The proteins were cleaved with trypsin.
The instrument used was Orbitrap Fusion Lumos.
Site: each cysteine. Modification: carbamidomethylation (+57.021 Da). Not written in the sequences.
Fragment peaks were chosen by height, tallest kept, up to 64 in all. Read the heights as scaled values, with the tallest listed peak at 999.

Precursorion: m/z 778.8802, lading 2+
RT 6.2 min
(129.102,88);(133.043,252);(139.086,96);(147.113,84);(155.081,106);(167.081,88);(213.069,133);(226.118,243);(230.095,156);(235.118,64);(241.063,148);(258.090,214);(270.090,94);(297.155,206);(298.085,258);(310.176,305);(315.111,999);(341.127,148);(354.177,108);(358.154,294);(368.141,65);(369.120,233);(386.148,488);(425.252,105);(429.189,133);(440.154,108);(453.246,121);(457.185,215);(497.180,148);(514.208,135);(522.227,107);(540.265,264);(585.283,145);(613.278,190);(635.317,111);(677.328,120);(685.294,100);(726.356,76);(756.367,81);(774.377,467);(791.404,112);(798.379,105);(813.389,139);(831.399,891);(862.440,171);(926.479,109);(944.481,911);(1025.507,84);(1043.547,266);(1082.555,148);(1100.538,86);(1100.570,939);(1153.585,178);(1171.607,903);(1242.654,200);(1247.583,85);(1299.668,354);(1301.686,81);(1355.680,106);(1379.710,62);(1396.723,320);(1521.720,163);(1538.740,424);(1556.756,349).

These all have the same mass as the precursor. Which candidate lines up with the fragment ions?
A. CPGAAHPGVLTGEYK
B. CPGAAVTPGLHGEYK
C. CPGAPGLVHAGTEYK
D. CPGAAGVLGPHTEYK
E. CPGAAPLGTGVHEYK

D - CPGAAGVLGPHTEYK. Matched b and y ion counts: 12 for A, 12 for B, 11 for C, 21 for D and 12 for E.

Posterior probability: 99%
Annotation: 129.102 is y1-18, 133.043 is a1, 147.113 is y1, 155.081 is int(PG), 226.118 is int(PGA), 230.095 is a2, 235.118 is int(PH), 258.090 is b2, 297.155 is int(PGAA), 310.176 is y2, 315.111 is b3, 354.177 is int(PGAAG), 358.154 is a4, 368.141 is b4-18, 386.148 is b4, 429.189 is a5, 453.246 is int(PGAAGV), 457.185 is b5, 514.208 is b6, 540.265 is y4, 585.283 is a7, 613.278 is b7, 677.328 is y5, 726.356 is b8, 756.367 is y6-18, 774.377 is y6, 813.389 is y7-18, 831.399 is y7, 926.479 is y8-18, 944.481 is y8, 1043.547 is y9, 1082.555 is y10-18, 1100.538 is b12-18, 1100.570 is y10, 1171.607 is y11, 1242.654 is y12, 1247.583 is b13, 1299.668 is y13, 1396.723 is y14, 1556.756 is precursor